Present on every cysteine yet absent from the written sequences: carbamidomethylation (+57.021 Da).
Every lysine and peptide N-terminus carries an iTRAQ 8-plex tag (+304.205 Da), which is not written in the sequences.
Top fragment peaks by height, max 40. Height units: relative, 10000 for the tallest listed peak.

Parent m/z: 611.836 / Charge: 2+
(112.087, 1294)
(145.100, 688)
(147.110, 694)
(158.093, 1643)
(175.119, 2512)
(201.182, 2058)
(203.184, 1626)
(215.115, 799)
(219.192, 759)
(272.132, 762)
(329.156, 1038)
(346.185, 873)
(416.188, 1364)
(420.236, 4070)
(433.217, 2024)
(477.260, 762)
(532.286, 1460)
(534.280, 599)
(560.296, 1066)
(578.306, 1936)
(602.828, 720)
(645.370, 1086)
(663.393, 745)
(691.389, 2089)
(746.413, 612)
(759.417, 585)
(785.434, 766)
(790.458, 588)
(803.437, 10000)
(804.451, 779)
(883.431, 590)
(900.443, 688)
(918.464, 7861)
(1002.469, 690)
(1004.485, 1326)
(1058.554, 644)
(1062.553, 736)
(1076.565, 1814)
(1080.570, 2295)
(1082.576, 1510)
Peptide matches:
  DGTLVSGGGR 0.99
PTMs: only the fixed ones
Theoretical neutral mass: 1221.6620 Da
Neutral mass: 1221.657 Da
Order not shown by the fragments: none
Peaks accounted for:
- 175.119: y_1 +R
- 346.185: y_4 +GGG
- 433.217: y_5 +S
- 532.286: y_6 +V
- 645.370: y_7 +L
- 746.413: y_8 +T
- 803.437: y_9 +G
- 420.236: b_1 +D
- 477.260: b_2 +G
- 578.306: b_3 +T
- 691.389: b_4 +L
- 790.458: b_5 +V
- 158.093: y_1-17
- 215.115: y_2-17
- 272.132: y_3-17
- 329.156: y_4-17
- 416.188: y_5-17
- 785.434: y_9-18
- 560.296: b_3-18
- 663.393: a_4
- 602.828: precursor-18^2+
- 112.087: Imm-R-17

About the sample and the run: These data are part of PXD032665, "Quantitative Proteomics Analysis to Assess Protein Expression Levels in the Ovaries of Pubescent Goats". The sample comes from Capra hircus. Digestion of the proteins employed trypsin. Spectra were acquired on Q Exactive HF.